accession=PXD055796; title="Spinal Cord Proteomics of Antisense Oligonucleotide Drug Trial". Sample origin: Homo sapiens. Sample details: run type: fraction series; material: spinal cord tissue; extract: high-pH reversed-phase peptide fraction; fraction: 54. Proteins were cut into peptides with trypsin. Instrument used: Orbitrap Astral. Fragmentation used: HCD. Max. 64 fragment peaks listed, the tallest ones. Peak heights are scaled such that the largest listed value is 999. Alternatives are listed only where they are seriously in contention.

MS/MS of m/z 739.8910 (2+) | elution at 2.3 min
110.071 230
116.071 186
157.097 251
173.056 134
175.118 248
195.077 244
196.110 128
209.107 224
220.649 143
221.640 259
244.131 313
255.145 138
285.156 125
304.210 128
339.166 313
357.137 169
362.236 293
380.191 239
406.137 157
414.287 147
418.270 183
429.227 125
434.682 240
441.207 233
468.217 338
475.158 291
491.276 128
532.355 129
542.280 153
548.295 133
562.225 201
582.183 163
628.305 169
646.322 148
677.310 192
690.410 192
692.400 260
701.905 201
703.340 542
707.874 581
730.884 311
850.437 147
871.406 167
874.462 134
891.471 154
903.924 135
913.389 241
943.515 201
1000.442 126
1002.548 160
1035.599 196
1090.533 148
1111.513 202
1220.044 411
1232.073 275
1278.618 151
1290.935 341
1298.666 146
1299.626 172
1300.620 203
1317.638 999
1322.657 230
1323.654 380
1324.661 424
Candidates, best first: {"(tmtpro)-GLVSDGTSPGER": "high"}
Mods: a TMTpro tag on the N-terminus
Calculated monoisotopic mass: 1477.7697 Da
Error: -1.5 ppm
Intensity explained: 13%
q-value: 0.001
Taxon: Homo sapiens
Neutral mass: 1477.767 Da
Order not fixed by the main ion series: L2-D5, T7-E11
Peak assignments: y1 175.118; y6 646.322; y7 703.340; b1 362.236; y4-17 441.207; y6-18 628.305; precursor-18^2 730.884